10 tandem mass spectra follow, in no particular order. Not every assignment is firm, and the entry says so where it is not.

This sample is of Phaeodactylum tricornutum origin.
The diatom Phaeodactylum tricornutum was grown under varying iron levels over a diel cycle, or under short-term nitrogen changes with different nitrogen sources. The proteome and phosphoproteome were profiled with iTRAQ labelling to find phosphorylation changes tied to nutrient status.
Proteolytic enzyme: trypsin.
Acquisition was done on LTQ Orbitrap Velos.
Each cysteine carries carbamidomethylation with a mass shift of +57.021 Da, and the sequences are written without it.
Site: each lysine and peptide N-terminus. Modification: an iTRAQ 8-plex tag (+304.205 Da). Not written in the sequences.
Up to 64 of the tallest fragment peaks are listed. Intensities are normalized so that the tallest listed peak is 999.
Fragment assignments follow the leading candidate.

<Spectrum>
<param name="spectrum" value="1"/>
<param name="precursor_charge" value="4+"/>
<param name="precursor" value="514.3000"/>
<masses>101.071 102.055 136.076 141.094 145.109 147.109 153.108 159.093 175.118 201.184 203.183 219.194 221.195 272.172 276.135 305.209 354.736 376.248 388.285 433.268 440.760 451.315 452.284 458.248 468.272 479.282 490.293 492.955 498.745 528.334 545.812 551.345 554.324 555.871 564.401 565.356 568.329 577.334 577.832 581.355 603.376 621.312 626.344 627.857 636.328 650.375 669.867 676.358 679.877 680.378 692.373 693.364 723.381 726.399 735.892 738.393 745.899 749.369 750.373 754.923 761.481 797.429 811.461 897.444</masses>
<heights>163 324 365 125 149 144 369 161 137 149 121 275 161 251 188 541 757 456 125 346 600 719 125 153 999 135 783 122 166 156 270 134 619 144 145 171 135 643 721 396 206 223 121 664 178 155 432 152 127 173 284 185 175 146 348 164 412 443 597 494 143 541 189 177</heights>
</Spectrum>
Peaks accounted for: y1 = 451.315, y2 = 564.401, y7²⁺ = 626.344, y8²⁺ = 669.867, y9²⁺ = 726.399, y10²⁺ = 754.923, y11²⁺ = 811.461, b1 = 433.268, b3 = 603.376, b10²⁺ = 745.899, imm(Q) = 101.071, imm(E) = 102.055, imm(W) = 159.093, tag ion = 305.209
Assignment: QLGLSDRWTEIK
Reliability: high, 90%

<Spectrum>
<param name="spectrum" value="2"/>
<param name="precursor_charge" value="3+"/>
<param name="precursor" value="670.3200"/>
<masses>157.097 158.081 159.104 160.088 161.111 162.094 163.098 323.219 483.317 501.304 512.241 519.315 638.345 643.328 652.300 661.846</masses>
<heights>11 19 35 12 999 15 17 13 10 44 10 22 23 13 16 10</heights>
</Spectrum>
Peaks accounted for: -
Assignment: not identified

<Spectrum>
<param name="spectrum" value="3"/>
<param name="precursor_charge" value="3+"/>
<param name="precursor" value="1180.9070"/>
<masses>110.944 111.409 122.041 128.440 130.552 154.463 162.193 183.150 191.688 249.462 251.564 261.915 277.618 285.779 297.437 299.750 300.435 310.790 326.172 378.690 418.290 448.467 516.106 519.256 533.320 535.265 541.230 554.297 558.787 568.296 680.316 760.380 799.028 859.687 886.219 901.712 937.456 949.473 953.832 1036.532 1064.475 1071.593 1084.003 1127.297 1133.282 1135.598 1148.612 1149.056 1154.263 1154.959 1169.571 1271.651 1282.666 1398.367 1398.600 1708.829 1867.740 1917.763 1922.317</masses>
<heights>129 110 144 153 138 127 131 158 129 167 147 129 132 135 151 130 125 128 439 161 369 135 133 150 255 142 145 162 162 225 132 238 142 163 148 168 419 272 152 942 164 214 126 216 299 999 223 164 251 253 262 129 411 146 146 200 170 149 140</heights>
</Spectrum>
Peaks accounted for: y8 = 760.380, y12 = 1169.571, y17 = 1708.829, b1 = 418.290, b2 = 533.320, b5 = 937.456, b6 = 1036.532, b7 = 1135.598, b8 = 1282.666, b7-CH4SO = 1071.593, PLD internal = 326.172
Assignment: LDM[+15.9949]QEVVFGDSFGSPLDLTSANHPISNATSA
Reliability: high, 90%

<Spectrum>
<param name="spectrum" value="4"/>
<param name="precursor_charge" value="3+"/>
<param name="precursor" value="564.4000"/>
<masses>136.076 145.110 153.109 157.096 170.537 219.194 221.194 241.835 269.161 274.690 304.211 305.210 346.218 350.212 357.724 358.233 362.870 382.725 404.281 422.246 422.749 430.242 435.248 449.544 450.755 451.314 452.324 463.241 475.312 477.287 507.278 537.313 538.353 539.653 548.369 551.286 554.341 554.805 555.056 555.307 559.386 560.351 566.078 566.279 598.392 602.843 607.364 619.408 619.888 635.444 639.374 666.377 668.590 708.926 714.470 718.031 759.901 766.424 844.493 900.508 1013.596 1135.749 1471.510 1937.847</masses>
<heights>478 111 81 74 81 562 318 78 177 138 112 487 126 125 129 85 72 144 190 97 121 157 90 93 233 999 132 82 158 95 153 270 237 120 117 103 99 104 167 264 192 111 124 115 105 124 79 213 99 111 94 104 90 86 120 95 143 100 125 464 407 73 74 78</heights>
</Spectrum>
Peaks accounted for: -
Assignment: not identified

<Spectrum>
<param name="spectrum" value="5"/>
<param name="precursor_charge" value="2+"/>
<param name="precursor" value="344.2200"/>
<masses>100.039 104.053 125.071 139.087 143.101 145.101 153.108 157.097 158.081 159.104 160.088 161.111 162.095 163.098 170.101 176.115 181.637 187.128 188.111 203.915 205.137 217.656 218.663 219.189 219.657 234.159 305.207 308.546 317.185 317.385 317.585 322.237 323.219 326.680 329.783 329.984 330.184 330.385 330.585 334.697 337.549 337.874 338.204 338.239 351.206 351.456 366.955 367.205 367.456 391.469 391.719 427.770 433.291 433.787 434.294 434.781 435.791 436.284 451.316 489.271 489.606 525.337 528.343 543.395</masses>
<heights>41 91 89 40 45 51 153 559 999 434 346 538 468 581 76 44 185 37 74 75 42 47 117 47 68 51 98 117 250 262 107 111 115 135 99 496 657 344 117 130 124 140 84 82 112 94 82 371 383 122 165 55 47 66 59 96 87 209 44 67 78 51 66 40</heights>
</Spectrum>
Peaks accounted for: -
Assignment: unassigned

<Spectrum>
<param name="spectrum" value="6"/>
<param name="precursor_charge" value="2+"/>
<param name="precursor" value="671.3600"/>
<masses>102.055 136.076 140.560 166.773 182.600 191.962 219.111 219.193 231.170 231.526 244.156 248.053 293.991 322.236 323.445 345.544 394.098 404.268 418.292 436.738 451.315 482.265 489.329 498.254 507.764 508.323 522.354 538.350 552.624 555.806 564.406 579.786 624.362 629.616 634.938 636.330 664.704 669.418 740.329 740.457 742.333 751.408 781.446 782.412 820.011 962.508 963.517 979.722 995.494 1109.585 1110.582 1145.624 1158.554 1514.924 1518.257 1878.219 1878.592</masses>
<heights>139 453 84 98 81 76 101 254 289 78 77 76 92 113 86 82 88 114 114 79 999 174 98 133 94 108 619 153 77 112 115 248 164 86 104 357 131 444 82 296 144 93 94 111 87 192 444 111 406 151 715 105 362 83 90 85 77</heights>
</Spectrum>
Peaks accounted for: -
Assignment: none found

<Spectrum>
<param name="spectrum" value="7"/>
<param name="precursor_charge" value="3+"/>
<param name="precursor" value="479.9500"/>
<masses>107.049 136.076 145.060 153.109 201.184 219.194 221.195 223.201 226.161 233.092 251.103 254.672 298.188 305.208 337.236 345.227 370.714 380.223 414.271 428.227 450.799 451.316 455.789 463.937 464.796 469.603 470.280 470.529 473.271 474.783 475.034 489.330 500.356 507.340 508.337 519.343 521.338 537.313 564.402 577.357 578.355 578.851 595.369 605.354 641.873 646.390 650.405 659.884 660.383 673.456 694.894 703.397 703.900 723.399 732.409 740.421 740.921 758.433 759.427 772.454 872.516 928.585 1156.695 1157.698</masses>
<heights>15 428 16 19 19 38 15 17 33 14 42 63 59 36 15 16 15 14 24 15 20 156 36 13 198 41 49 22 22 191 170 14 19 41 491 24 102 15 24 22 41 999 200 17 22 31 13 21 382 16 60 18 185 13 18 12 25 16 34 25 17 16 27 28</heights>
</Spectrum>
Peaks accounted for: -
Assignment: unidentified

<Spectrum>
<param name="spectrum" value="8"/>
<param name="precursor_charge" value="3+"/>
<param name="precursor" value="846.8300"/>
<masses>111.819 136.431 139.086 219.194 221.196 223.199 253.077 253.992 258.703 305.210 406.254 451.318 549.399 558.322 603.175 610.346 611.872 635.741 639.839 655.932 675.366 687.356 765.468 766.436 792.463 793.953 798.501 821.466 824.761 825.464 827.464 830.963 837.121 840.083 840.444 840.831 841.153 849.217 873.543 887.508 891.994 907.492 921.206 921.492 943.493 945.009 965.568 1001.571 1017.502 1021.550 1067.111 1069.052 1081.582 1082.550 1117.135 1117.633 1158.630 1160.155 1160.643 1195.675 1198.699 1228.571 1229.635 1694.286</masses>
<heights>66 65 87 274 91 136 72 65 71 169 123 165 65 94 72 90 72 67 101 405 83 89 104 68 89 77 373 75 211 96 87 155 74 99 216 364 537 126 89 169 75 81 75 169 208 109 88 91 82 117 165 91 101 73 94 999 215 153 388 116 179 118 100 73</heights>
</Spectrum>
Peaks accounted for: y1 = 451.318, y4 = 765.468, y6²⁺ = 655.932, y9²⁺ = 798.501, y14²⁺ = 1067.111, b1 = 406.254, b3 = 610.346, b6 = 943.493, b10²⁺ = 830.963, b11²⁺ = 887.508, prec-H2O³⁺ = 840.831, prec-NH3³⁺ = 841.153, tag ion = 305.210
Assignment: TGFFADGIDKINLSK
Reliability: low, 50%

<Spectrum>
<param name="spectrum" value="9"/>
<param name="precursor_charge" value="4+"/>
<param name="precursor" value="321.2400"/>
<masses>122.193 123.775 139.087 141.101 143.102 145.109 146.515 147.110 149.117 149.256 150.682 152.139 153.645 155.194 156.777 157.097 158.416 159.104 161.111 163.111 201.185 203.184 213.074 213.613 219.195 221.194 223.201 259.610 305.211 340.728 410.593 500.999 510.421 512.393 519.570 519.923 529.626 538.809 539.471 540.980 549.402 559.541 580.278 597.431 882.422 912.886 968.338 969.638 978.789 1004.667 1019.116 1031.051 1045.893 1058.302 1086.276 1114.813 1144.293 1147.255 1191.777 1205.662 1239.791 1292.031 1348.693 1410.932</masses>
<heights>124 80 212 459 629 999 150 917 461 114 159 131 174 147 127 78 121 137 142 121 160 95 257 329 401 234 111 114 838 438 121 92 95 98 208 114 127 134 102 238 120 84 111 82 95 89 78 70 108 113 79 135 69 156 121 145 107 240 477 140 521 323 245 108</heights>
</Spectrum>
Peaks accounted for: -
Assignment: unassigned

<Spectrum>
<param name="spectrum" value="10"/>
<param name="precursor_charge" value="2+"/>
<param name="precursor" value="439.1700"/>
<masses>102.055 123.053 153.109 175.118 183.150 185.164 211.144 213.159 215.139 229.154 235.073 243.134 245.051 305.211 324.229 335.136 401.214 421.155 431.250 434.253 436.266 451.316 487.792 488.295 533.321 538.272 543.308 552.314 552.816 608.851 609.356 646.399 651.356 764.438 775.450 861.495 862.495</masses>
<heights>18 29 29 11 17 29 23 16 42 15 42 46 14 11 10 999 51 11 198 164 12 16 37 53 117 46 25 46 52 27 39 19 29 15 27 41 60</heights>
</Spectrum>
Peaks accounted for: -
Assignment: not identified